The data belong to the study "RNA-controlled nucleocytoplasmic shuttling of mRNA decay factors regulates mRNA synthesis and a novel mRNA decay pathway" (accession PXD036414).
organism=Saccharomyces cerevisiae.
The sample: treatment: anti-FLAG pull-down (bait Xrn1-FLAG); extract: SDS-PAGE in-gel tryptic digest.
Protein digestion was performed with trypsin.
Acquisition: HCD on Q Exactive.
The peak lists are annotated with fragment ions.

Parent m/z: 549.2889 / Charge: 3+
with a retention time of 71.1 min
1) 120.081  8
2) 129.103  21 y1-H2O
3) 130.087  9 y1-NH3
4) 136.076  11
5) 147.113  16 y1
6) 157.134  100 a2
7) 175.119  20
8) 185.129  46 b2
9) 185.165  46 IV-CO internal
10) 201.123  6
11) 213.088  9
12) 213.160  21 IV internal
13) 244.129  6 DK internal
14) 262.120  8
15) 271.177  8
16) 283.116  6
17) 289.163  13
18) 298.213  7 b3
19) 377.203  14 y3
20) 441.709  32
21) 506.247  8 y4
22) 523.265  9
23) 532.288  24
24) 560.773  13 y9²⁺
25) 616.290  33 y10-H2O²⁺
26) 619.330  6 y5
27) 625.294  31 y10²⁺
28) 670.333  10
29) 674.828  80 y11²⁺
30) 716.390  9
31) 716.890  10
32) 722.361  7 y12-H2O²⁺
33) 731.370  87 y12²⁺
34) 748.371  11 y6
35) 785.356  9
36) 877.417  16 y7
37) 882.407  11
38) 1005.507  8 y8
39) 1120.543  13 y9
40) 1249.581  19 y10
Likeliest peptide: AIIVEDKEELETEK
Reliability: 0.99
Modifications: none
Bonds covered: 11 of 13
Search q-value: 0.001
Species: Saccharomyces cerevisiae
Specificity: one end was not made by the enzyme